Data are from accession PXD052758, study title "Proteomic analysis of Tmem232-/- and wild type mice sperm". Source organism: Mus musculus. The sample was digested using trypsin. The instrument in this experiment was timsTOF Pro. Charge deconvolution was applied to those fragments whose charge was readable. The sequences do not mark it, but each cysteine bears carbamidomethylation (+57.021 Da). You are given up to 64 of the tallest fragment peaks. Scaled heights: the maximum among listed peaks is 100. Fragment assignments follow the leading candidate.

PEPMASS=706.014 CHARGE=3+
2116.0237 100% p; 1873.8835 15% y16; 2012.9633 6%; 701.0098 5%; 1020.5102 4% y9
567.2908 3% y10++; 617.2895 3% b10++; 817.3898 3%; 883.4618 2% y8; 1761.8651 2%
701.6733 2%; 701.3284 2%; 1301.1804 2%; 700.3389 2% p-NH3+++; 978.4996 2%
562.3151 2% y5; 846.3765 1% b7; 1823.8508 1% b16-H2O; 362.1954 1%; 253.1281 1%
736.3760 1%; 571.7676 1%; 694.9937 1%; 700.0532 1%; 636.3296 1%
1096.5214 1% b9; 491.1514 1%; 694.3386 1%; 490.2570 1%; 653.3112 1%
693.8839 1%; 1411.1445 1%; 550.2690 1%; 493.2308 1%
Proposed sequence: NKNECSLHIHASYSISQK 90%
PTMs: only the fixed ones | Molecular formula: C89H142N28O30S | Calculated monoisotopic mass: 2115.0167 Da | Explained intensity: 77% | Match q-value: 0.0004 | Taxon: Mus musculus | Order not shown by the fragments: N1-K2, N3-L7, A11-Y13, S14-K18